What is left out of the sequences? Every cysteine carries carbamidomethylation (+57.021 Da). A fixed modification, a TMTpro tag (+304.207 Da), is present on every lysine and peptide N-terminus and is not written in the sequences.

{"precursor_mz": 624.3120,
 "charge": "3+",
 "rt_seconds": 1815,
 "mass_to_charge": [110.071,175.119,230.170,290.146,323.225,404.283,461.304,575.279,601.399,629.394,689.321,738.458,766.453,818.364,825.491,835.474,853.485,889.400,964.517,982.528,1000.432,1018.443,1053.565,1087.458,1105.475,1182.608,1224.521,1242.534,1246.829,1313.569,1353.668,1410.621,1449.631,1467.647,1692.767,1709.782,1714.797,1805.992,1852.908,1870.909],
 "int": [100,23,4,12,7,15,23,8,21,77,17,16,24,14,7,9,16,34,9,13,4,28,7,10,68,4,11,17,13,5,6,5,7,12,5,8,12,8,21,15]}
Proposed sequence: VGPAHSEAENGVEDR [99%]
Mods: only the fixed ones
Calculated mass: 1869.9142 Da
Precursor mass error: +0.0 ppm
Bond coverage: 13 of 14
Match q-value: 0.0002
Source protein: GRAM domain containing 2B (Gramd2b, A0A0G2K8Q2)
Neutral mass: 1869.914 Da
Peaks accounted for: 110.071 [imm H], 629.394 [b(4)], 1105.475 [y(10)], 889.400 [y(8)], 1018.443 [y(9)], 766.453 [b(5)], 175.119 [y(1)], 461.304 [b(2)], 601.399 [a(4)], 689.321 [y(6)], 1242.534 [y(11)], 738.458 [a(5)], 853.485 [b(6)], 1870.909 [precursor], 404.283 [b(1)], 818.364 [y(7)], 982.528 [b(7)], 1467.647 [y(14)], 290.146 [y(2)], 1224.521 [y(11)-H2O], 1087.458 [y(10)-H2O], 964.517 [b(7)-H2O], 835.474 [b(6)-H2O], 575.279 [y(5)], 825.491 [a(6)], 1053.565 [b(8)], 1449.631 [y(14)-H2O], 1353.668 [b(11)], 1410.621 [y(13)], 1313.569 [y(12)], 1000.432 [y(9)-H2O], 1182.608 [b(9)]

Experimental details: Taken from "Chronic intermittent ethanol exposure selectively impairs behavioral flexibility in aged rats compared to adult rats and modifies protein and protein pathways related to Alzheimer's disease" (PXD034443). The sample was prepared from Rattus norvegicus. Experimental condition: material: hippocampus; time: young adult (8 weeks old at start); tmt mix: ethanol gavage and water gavage rats; fraction: 8. The enzyme used for digestion was trypsin. The data come from Q Exactive HF.